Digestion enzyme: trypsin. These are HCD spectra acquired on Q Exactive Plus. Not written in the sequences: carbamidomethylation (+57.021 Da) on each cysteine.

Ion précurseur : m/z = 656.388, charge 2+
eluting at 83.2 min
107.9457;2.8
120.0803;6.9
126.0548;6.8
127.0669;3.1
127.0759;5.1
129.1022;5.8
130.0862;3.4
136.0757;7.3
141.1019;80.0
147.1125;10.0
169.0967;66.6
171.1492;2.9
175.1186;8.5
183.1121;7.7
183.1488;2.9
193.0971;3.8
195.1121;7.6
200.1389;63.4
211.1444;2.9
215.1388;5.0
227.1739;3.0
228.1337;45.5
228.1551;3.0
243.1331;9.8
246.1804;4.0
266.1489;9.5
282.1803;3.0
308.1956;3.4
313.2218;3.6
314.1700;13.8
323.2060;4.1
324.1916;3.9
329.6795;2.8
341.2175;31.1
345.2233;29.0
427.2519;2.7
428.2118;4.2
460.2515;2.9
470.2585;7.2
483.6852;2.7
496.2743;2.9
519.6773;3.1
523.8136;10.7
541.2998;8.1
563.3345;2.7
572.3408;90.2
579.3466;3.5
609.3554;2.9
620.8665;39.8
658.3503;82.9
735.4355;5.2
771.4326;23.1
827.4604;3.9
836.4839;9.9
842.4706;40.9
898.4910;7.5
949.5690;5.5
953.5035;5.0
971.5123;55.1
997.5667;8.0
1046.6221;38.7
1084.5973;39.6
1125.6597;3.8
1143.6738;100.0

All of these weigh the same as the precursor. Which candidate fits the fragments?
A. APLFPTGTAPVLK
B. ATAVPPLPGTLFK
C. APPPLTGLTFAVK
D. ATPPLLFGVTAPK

Answer: C

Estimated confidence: 99%
Assignments: 120.0803 = immonium F; 129.1022 = y1-H2O+; 130.0862 = y1-NH3+; 141.1019 = a2+; 147.1125 = y1+; 169.0967 = b2+; 183.1488 = PL-CO internal; 195.1121 = PP internal; 211.1444 = PL internal; 215.1388 = LT internal; 246.1804 = y2+; 266.1489 = b3+; 308.1956 = PPL internal; 523.8136 = y10++; 563.3345 = y11-H2O++; 572.3408 = y11++; 579.3466 = PPLTGL internal; 620.8665 = y12++; 735.4355 = y7+; 836.4839 = y8+; 949.5690 = y9+; 1046.6221 = y10+; 1125.6597 = y11-H2O+; 1143.6738 = y11+